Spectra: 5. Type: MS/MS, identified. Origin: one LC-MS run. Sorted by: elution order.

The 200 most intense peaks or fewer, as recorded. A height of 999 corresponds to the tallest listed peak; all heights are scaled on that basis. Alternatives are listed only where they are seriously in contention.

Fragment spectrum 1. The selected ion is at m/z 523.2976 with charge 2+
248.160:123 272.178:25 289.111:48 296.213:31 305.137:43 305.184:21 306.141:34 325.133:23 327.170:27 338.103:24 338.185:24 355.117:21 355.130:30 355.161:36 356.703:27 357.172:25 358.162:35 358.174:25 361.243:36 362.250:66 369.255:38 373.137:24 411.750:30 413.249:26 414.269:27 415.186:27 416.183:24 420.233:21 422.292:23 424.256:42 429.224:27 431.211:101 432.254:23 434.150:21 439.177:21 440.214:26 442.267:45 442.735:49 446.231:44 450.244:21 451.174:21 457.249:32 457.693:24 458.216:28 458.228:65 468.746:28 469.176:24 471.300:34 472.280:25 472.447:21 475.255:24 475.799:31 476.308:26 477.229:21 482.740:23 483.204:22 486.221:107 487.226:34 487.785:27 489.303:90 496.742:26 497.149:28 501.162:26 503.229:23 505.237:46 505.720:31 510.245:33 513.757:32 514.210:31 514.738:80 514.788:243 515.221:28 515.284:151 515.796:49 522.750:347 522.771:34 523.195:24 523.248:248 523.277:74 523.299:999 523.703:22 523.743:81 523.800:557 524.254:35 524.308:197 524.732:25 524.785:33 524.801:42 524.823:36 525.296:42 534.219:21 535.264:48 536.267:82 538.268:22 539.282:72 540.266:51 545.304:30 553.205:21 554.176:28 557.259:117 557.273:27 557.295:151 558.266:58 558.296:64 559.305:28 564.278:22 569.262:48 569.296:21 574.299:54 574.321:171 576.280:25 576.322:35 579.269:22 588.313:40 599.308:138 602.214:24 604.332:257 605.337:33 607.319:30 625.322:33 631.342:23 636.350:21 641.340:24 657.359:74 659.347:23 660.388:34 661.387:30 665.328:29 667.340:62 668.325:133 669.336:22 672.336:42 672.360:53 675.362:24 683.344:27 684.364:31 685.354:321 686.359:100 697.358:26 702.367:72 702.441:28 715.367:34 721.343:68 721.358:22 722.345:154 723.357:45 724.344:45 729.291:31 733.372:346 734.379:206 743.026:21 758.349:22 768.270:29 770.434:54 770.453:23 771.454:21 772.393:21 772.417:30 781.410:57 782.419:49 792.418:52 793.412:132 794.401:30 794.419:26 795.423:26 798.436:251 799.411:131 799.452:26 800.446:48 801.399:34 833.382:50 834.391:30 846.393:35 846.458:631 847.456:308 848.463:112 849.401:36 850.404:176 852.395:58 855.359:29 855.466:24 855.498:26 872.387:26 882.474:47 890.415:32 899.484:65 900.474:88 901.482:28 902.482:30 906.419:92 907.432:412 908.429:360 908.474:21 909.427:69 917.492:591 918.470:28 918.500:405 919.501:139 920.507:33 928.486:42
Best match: KALEDQITK [99%]
Mods: none; Mass error: -0.8 ppm; Intensity explained: 49%; Backbone bonds with an ion: 8 of 8
Explained peaks:
248.160,y2
358.162,internal LED
361.243,y3
373.137,internal EDQ
414.269,a4
424.256,b4-H2O
442.267,b4
450.244,b8++
458.228,internal DQIT
471.300,y4-H2O
472.280,y4-NH3
486.221,internal LEDQ
487.226,internal LEDQ isotope
489.303,y4
514.788,p-NH3++
523.299,p++
523.800,p++ isotope
539.282,b5-H2O
540.266,b5-NH3
557.295,b5
558.296,b5 isotope
559.305,b5 2nd isotope
604.332,y5
605.337,y5 isotope
657.359,a6
667.340,b6-H2O
668.325,b6-NH3
685.354,b6
686.359,b6 isotope
715.367,y6-H2O
733.372,y6
734.379,y6 isotope
781.410,b7-NH3
782.419,b7-NH3 isotope
798.436,b7
846.458,y7
847.456,y7 isotope
848.463,y7 2nd isotope
899.484,b8
900.474,y8-NH3
901.482,y8-NH3 isotope
902.482,y8-NH3 2nd isotope
917.492,y8
918.500,y8 isotope
919.501,y8 2nd isotope
920.507,y8 3rd isotope

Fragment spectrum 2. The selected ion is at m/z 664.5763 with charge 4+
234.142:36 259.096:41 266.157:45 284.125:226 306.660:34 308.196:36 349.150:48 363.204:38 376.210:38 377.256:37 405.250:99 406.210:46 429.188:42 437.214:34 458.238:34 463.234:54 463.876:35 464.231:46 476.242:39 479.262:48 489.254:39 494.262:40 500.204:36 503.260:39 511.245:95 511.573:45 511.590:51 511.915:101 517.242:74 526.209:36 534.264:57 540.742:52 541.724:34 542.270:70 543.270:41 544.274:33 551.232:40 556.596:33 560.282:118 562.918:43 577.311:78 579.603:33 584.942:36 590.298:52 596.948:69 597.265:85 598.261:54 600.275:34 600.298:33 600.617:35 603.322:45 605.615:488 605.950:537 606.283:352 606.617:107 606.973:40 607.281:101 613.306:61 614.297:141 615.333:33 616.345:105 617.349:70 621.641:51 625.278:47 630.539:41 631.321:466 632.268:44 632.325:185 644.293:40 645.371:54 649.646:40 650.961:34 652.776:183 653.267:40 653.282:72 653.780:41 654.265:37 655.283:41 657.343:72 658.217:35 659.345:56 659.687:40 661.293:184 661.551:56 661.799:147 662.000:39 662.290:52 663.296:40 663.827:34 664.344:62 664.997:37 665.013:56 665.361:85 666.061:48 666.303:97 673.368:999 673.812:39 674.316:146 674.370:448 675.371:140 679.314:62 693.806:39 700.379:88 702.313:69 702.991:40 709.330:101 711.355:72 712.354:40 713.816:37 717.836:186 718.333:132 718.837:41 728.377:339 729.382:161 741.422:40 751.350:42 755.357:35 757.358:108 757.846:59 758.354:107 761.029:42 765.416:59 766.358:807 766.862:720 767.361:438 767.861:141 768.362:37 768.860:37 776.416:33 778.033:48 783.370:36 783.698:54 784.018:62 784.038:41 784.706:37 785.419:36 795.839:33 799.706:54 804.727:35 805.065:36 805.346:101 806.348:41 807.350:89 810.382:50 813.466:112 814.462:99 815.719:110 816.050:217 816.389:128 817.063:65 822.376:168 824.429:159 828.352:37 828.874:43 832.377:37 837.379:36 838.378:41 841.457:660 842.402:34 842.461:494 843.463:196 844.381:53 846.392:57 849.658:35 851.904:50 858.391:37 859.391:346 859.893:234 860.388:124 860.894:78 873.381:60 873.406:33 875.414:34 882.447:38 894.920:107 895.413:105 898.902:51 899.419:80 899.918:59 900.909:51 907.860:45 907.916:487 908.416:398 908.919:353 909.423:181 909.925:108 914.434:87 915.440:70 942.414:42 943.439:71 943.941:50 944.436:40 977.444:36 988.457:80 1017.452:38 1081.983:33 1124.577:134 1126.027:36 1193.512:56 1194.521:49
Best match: IPPPPNGPAPGEPIQGGHHMMMQHK [99%]
Mods: none; Mass error: +3.5 ppm; Intensity explained: 64%; Backbone bonds with an ion: 15 of 24
Explained peaks:
284.125,internal PGE
308.196,b3
377.256,a4
405.250,b4
406.210,internal PPPN
437.214,internal PNGPA
463.234,internal PPPNG
494.262,internal PGEPI
503.260,internal PPPPN
511.245,y13+++
560.282,internal PPPPNG
597.265,y10++
605.615,y16+++
605.950,y16+++ isotope
606.283,y16+++ 2nd isotope
606.617,y16+++ 3rd isotope
616.345,b6
617.349,b6 isotope
645.371,a7
652.776,y11-NH3++
653.282,y11-NH3++ isotope
653.780,y11-NH3++ 2nd isotope
661.293,y11++
661.799,y11++ isotope
673.368,b7
674.316,y5
674.370,b7 isotope
675.371,b7 2nd isotope
709.330,y12-NH3++
717.836,y12++
718.333,y12++ isotope
718.837,y12++ 2nd isotope
757.846,y13-NH3++
758.354,y13-NH3++ isotope
766.358,y13++
766.862,y13++ isotope
767.361,y13++ 2nd isotope
767.861,y13++ 3rd isotope
783.370,y22+++
783.698,y22+++ isotope
784.038,y22+++ 2nd isotope
805.346,y6
806.348,y6 isotope
813.466,a9
814.462,a9 isotope
815.719,y23+++
816.050,y23+++ isotope
816.389,y23+++ 2nd isotope
822.376,y14-NH3++
824.429,b9-NH3
841.457,b9
842.461,b9 isotope
843.463,b9 2nd isotope
859.391,y15++
859.893,y15++ isotope
860.388,y15++ 2nd isotope
860.894,y15++ 3rd isotope
898.902,y16-H2O++
899.419,y16-NH3++
899.918,y16-NH3++ isotope
907.916,y16++
908.416,y16++ isotope
908.919,y16++ 2nd isotope
909.423,y16++ 3rd isotope
942.414,y7
943.439,y17++
943.941,y17++ isotope
944.436,y17++ 2nd isotope
1124.577,b12
1126.027,y21++
1193.512,y10
1194.521,y10 isotope

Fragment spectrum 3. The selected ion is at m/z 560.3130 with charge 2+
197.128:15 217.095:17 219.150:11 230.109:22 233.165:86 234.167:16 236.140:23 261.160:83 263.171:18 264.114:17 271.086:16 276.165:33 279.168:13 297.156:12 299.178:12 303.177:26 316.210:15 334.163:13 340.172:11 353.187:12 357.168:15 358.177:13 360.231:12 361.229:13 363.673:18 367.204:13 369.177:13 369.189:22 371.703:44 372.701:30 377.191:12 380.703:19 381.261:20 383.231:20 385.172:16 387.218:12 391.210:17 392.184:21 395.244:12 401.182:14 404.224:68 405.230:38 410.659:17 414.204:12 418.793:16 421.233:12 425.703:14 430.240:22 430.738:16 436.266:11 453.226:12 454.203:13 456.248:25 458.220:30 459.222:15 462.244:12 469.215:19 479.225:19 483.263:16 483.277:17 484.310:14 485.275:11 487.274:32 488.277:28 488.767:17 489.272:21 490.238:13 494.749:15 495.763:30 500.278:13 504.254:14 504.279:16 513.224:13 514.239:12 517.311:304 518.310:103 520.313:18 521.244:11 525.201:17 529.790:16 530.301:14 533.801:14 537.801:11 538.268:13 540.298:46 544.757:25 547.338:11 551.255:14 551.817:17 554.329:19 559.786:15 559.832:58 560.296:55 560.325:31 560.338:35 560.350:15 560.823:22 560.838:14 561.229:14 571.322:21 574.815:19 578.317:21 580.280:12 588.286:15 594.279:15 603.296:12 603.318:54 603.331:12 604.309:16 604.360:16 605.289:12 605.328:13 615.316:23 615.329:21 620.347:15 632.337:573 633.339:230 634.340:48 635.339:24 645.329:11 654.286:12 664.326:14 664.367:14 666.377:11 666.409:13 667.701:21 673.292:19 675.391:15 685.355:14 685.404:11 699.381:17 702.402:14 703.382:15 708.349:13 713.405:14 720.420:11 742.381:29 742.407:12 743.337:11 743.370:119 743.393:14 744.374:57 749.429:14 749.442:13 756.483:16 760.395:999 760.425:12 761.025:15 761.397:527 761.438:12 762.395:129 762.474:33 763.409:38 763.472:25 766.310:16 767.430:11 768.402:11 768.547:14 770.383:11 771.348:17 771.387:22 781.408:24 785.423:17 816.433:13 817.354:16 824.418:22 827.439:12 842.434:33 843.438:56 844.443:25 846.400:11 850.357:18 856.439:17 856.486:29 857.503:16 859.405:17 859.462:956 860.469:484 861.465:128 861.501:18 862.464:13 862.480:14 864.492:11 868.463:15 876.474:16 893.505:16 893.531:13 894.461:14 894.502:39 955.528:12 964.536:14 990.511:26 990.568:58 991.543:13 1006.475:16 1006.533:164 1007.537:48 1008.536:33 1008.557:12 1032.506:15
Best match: LFVQDLQTR [99%]
Mods: none; Mass error: +2.7 ppm; Intensity explained: 66%; Backbone bonds with an ion: 7 of 8
Explained peaks:
233.165,a2
234.167,a2 isotope
261.160,b2
276.165,y2
360.231,b3
380.703,y6++
404.224,y3
405.230,y3 isotope
421.233,y7-H2O++
430.240,y7++
456.248,internal VQDL
500.278,y4-NH3
517.311,y4
518.310,y4 isotope
603.318,b5
615.316,y5-NH3
632.337,y5
633.339,y5 isotope
634.340,y5 2nd isotope
635.339,y5 3rd isotope
699.381,b6-NH3
742.381,y6-H2O
743.370,y6-NH3
744.374,y6-NH3 isotope
760.395,y6
761.397,y6 isotope
762.395,y6 2nd isotope
827.439,b7-NH3
842.434,y7-NH3
859.462,y7
860.469,y7 isotope
861.465,y7 2nd isotope
862.464,y7 3rd isotope
1006.533,y8
1007.537,y8 isotope
1008.536,y8 2nd isotope

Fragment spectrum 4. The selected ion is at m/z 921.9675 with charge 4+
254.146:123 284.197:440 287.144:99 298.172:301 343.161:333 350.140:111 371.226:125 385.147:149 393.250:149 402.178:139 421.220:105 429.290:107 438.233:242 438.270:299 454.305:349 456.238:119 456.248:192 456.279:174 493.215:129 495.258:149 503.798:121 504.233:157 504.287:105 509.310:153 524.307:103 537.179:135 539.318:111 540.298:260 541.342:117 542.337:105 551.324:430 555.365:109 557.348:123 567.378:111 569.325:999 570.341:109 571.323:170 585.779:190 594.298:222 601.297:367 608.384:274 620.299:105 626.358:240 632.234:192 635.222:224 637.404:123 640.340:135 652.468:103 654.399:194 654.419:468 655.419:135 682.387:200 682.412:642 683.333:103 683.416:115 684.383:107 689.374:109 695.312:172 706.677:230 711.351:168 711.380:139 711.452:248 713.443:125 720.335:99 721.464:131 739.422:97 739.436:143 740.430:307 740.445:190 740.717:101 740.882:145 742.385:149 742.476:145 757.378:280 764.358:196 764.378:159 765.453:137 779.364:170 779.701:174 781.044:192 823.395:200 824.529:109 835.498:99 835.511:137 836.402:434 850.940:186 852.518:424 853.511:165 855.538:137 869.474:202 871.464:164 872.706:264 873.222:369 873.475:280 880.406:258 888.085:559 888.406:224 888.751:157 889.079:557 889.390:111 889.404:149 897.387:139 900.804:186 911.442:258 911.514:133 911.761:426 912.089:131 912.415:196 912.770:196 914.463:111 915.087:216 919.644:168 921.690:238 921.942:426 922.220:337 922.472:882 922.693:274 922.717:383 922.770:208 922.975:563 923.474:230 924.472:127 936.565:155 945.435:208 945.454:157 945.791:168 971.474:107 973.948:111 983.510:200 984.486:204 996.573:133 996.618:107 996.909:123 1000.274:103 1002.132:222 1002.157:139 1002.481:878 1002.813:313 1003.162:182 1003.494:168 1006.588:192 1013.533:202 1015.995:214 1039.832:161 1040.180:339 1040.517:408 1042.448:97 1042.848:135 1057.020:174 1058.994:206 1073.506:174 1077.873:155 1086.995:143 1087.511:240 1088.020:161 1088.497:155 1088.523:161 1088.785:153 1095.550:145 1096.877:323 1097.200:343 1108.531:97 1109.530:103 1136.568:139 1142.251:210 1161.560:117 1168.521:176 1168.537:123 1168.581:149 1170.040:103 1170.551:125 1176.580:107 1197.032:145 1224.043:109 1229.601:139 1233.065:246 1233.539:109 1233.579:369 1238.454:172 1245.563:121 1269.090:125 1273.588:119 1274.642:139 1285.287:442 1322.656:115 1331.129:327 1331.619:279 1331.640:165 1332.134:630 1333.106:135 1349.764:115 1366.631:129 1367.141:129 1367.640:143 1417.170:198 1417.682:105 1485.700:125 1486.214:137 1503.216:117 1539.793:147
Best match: LGDLGLLGITAPVEYGGLGLHYTEHC(cam)IAMEEISR [90%]
Mods: carbamidomethylation on C26; Mass error: +2.2 ppm; Intensity explained: 21%; Backbone bonds with an ion: 15 of 33
Explained peaks:
284.197,internal LGL
343.161,internal GDLG
402.178,internal HYT
438.233,b5-H2O
456.248,b5
504.287,y4
551.324,b6-H2O
569.325,b6
654.419,a7
655.419,a7 isotope
682.412,b7
683.416,b7 isotope
739.436,b8
764.358,y6
779.364,y20+++
779.701,y20+++ isotope
824.529,a9
852.518,b9
888.406,y14++
911.442,y24+++
1006.588,b11-H2O
1086.995,y19++
1108.531,y9
1109.530,y9 isotope
1168.521,y20++
1224.043,y21-H2O++
1233.065,y21++
1245.563,y10
1273.588,y22-H2O++
1331.129,y23++
1331.640,y23++ isotope
1349.764,b14
1366.631,y24++
1367.141,y24++ isotope
1367.640,y24++ 2nd isotope
1417.170,y25++
1417.682,y25++ isotope

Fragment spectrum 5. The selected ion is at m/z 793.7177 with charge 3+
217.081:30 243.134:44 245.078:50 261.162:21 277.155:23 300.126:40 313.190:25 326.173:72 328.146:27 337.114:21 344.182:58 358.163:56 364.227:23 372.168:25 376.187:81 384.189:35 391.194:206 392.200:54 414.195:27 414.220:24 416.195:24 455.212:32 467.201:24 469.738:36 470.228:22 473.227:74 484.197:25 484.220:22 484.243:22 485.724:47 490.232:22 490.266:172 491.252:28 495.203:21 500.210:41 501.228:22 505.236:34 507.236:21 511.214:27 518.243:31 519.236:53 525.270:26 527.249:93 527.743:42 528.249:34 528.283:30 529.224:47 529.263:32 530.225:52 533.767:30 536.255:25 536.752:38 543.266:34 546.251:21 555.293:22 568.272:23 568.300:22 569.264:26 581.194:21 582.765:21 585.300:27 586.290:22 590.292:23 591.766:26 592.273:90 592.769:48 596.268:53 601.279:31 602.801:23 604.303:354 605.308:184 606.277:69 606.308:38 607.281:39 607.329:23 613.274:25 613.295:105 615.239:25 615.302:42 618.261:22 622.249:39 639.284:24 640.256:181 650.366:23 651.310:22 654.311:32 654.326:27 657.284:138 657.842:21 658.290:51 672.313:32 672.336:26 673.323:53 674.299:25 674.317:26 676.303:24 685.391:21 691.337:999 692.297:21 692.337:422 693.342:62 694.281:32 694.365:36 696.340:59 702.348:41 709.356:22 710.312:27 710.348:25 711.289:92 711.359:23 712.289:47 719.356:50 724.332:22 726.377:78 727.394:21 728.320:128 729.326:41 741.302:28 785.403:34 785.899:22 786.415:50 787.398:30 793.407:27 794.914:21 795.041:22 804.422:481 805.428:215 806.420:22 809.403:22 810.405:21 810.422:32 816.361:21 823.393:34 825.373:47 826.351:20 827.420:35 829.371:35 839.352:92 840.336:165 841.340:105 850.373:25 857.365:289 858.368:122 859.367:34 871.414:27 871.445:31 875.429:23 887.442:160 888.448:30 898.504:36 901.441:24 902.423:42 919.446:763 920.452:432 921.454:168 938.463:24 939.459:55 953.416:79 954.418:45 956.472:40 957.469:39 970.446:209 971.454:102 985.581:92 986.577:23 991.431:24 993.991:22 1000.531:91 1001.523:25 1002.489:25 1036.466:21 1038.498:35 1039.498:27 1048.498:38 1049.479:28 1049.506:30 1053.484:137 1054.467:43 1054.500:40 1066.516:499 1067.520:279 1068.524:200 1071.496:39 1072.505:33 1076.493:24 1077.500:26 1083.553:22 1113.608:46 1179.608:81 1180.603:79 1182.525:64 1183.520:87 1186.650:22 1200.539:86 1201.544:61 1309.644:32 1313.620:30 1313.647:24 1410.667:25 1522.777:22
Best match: DELGNQAEITELFDLSNVTDR [99%]
Mods: none; Mass error: +3.2 ppm; Intensity explained: 69%; Backbone bonds with an ion: 16 of 20
Explained peaks:
217.081,a2
243.134,internal EL
245.078,b2
261.162,internal LF
326.173,internal EIT-H2O
344.182,internal EIT
358.163,b3
376.187,internal LFD
391.194,y3
392.200,y3 isotope
414.195,internal ELGN
473.227,internal EITE
490.266,y4
491.252,internal TELF
501.228,a5
511.214,b5-H2O
529.224,b5
533.767,y9++
586.290,y5-H2O
604.303,y5
605.308,y5 isotope
606.308,y5 2nd isotope
639.284,b6-H2O
640.256,b6-NH3
657.284,b6
658.290,b6 isotope
673.323,y6-H2O
674.317,y6-NH3
691.337,y6
692.337,y6 isotope
693.342,y6 2nd isotope
696.340,y12-H2O++
710.312,b7-H2O
711.289,b7-NH3
712.289,b7-NH3 isotope
728.320,b7
729.326,b7 isotope
786.415,y7-H2O
787.398,y7-NH3
804.422,y7
805.428,y7 isotope
829.371,a8
839.352,b8-H2O
840.336,b8-NH3
841.340,b8-NH3 isotope
857.365,b8
858.368,b8 isotope
859.367,b8 2nd isotope
901.441,y8-H2O
902.423,y8-NH3
919.446,y8
920.452,y8 isotope
921.454,y8 2nd isotope
953.416,b9-NH3
954.418,b9-NH3 isotope
970.446,b9
971.454,b9 isotope
1002.489,y18-H2O++
1048.498,y9-H2O
1049.479,y9-NH3
1049.506,y9-H2O isotope
1053.484,b10-H2O
1054.467,b10-NH3
1066.516,y9
1067.520,y9 isotope
1068.524,y9 2nd isotope
1071.496,b10
1072.505,b10 isotope
1179.608,y10
1180.603,y10 isotope
1182.525,b11-H2O
1183.520,b11-NH3
1200.539,b11
1201.544,b11 isotope
1313.620,b12
1522.777,y13

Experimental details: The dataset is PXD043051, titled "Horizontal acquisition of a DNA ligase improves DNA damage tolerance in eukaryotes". Organism of origin: Adineta vaga. Conditions of this sample: material: whole animal soluble protein extract. Enzyme: trypsin. Run on timsTOF Pro.